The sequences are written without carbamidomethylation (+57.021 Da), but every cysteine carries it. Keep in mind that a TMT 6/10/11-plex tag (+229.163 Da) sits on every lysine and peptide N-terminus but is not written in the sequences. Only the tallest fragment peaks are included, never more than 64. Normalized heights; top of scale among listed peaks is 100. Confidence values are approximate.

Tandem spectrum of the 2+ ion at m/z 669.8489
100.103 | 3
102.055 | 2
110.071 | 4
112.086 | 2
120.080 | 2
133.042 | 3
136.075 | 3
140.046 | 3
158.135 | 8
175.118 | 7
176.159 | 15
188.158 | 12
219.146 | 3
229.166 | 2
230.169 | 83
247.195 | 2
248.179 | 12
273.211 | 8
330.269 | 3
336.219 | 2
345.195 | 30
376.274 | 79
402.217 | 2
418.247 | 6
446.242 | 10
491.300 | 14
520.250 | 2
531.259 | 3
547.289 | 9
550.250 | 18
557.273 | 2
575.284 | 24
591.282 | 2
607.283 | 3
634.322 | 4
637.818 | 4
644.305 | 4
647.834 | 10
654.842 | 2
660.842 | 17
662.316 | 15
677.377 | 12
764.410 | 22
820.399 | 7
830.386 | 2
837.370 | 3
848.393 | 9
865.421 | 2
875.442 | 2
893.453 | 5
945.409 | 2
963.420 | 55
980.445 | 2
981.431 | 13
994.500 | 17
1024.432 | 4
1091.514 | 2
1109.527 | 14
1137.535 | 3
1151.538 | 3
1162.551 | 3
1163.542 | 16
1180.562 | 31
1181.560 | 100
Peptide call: DTESWDK
Assignment confidence: 0.99
Could also be: none found
Precursor error: -2.7 ppm
Matched intensity: 56%
Bond coverage: 6 of 6
Species: Nematostella vectensis
Neutral mass: 1337.683 Da
Explained peaks:
100.103 | 3 <n/a>
102.055 | 2 <imm. E>
110.071 | 4 <n/a>
112.086 | 2 <n/a>
120.080 | 2 <n/a>
133.042 | 3 <n/a>
136.075 | 3 <n/a>
140.046 | 3 <n/a>
158.135 | 8 <n/a>
175.118 | 7 <n/a>
176.159 | 15 <n/a>
188.158 | 12 <n/a>
219.146 | 3 <n/a>
229.166 | 2 <n/a>
230.169 | 83 <tag ion>
247.195 | 2 <n/a>
248.179 | 12 <n/a>
273.211 | 8 <n/a>
330.269 | 3 <n/a>
336.219 | 2 <n/a>
345.195 | 30 <b1>
376.274 | 79 <y1>
402.217 | 2 <n/a>
418.247 | 6 <a2>
446.242 | 10 <b2>
491.300 | 14 <y2>
520.250 | 2 <n/a>
531.259 | 3 <n/a>
547.289 | 9 <a3>
550.250 | 18 <n/a>
557.273 | 2 <b3-18>
575.284 | 24 <b3>
591.282 | 2 <n/a>
607.283 | 3 <n/a>
634.322 | 4 <a4>
637.818 | 4 <n/a>
644.305 | 4 <b4-18>
647.834 | 10 <n/a>
654.842 | 2 <n/a>
660.842 | 17 <precursor-18^2+>
662.316 | 15 <b4>
677.377 | 12 <y3>
764.410 | 22 <y4>
820.399 | 7 <a5>
830.386 | 2 <b5-18>
837.370 | 3 <n/a>
848.393 | 9 <b5>
865.421 | 2 <n/a>
875.442 | 2 <y5-18>
893.453 | 5 <y5>
945.409 | 2 <b6-18>
963.420 | 55 <b6>
980.445 | 2 <n/a>
981.431 | 13 <n/a>
994.500 | 17 <y6>
1024.432 | 4 <n/a>
1091.514 | 2 <n/a>
1109.527 | 14 <n/a>
1137.535 | 3 <n/a>
1151.538 | 3 <n/a>
1162.551 | 3 <n/a>
1163.542 | 16 <n/a>
1180.562 | 31 <n/a>
1181.560 | 100 <n/a>

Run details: Material from Nematostella vectensis was analysed. Peptides were produced with trypsin as the protease. Acquired on Q Exactive.